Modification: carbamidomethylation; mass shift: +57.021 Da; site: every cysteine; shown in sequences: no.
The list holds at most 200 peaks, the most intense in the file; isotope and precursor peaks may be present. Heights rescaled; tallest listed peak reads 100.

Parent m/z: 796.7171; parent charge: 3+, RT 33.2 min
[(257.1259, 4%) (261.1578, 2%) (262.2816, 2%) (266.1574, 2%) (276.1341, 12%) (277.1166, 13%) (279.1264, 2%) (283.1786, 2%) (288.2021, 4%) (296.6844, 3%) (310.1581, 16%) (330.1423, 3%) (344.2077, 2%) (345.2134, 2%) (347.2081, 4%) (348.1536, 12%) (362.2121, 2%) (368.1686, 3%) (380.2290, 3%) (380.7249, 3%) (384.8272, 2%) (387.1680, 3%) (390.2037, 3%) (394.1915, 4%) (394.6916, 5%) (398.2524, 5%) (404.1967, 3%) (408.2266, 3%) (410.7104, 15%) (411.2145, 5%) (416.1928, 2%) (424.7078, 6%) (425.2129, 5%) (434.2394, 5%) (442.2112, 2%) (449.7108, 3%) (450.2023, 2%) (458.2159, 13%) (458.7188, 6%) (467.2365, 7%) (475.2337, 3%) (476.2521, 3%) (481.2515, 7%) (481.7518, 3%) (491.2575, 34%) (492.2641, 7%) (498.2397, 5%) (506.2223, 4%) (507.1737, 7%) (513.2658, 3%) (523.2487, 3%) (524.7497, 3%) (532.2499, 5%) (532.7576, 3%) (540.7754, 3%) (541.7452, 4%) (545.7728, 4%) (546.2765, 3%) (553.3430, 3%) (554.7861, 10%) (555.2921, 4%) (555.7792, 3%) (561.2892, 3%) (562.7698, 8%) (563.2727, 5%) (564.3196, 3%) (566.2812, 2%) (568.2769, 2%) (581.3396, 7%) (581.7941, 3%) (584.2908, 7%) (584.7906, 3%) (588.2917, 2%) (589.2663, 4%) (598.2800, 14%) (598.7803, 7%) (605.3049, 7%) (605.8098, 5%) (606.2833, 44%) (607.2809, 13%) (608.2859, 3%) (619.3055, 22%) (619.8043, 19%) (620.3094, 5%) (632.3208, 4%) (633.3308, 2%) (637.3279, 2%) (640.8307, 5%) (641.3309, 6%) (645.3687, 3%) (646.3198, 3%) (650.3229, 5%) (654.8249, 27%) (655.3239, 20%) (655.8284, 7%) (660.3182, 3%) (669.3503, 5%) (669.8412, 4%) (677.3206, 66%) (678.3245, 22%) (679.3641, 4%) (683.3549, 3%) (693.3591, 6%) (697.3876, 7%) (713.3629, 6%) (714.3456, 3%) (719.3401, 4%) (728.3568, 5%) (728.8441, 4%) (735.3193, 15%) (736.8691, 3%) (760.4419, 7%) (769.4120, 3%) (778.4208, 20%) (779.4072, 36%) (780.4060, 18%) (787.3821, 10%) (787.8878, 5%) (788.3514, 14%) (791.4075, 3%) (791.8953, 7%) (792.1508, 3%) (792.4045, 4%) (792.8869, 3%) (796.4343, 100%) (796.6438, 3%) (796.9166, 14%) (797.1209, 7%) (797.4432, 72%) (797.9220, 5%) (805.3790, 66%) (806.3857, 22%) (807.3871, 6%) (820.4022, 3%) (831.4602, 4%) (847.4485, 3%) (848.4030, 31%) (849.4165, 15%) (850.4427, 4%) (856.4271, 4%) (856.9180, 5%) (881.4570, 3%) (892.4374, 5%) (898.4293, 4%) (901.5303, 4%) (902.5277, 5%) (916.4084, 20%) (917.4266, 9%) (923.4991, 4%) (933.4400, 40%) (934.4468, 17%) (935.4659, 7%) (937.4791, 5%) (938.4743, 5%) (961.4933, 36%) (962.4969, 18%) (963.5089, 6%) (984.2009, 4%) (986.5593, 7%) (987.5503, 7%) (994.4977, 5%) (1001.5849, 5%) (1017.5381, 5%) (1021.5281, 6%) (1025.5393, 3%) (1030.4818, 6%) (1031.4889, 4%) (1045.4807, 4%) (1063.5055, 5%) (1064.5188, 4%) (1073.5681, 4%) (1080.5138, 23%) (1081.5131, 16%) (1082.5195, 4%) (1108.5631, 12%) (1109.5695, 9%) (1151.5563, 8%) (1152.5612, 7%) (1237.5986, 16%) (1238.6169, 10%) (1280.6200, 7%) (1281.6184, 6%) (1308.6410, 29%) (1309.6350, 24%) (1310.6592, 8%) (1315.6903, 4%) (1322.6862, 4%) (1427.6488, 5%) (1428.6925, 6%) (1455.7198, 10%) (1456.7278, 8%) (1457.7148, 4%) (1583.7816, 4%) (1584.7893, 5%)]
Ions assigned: 347.2081 is y(3) +TAR, 434.2394 is y(4) +S, 491.2575 is y(5) +G, 606.2833 is y(6) +D, 677.3206 is y(7) +A, 805.3790 is y(8) +Q, 933.4400 is y(9) +Q, 1080.5138 is y(10) +F, 1151.5563 is y(11) +A, 1427.6488 is y(13) +FE, 714.3456 is y(13)^2, 735.3193 is b(4), 368.1686 is b(4)^2, 848.4030 is b(5) +I, 424.7078 is b(5)^2, 961.4933 is b(6) +I, 481.2515 is b(6)^2, 1108.5631 is b(7) +F, 554.7861 is b(7)^2, 1237.5986 is b(8) +E, 619.3055 is b(8)^2, 1308.6410 is b(9) +A, 654.8249 is b(9)^2, 1455.7198 is b(10) +F, 728.3568 is b(10)^2, 1583.7816 is b(11) +Q, 856.4271 is b(12)^2 +Q, 787.3821 is y(8)-H2O, 788.3514 is y(8)-NH3, 394.1915 is y(8)-H2O^2, 916.4084 is y(9)-NH3, 458.2159 is y(9)-H2O^2, 532.2499 is y(10)-NH3^2, 589.2663 is b(3)-H2O, 416.1928 is b(5)-NH3^2, 545.7728 is b(7)-H2O^2, 646.3198 is b(9)-NH3^2, 719.3401 is b(10)-H2O^2, 1063.5055 is b(17)-NH3^2, 442.2112 is a(2), 257.1259 is internal QQ, 261.1578 is internal IF, 276.1341 is internal FQ, 277.1166 is internal FE, 330.1423 is internal FEA-H2O, 348.1536 is internal FEA, 390.2037 is internal IFE, 404.1967 is internal FQQ, 475.2337 is internal AFQQ, 425.2129 is b(5)^2+i, 458.7188 is y(9)-H2O^2+i, 481.7518 is b(6)^2+i, 492.2641 is y(5)+i, 546.2765 is b(7)-H2O^2+i, 555.2921 is b(7)^2+i, 607.2809 is y(6)+i, 608.2859 is y(6)+2i, 619.8043 is b(8)^2+i, 620.3094 is b(8)^2+2i, 655.3239 is b(9)^2+i, 655.8284 is b(9)^2+2i, 678.3245 is y(7)+i, 806.3857 is y(8)+i, 807.3871 is y(8)+2i, 934.4468 is y(9)+i, 962.4969 is b(6)+i, 963.5089 is b(6)+2i, 1081.5131 is y(10)+i, 1082.5195 is y(10)+2i, 1109.5695 is b(7)+i, 1152.5612 is y(11)+i, 1309.6350 is b(9)+i, 1456.7278 is b(10)+i, 1584.7893 is b(11)+i
ID: DK[Biotin]HQIIFEAFQQADGSTAR - 0.85 or other - 0.15
PTMs: biotinylation on K2; Calculated monoisotopic mass: 2387.1328 Da; Explained intensity: 54%; Backbone bonds with an ion: 13 of 18; Measured neutral mass: 2387.129 Da; Order taken from the database: D1-Q4, T17-R19

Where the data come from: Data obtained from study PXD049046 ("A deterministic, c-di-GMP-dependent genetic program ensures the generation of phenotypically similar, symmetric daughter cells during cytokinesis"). The material is from Myxococcus xanthus. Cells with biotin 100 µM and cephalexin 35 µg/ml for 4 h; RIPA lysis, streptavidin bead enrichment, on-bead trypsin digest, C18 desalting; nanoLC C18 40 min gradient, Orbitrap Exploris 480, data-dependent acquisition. Digest: trypsin. For these measurements the instrument was Orbitrap Exploris 480 and fragmentation was done by HCD.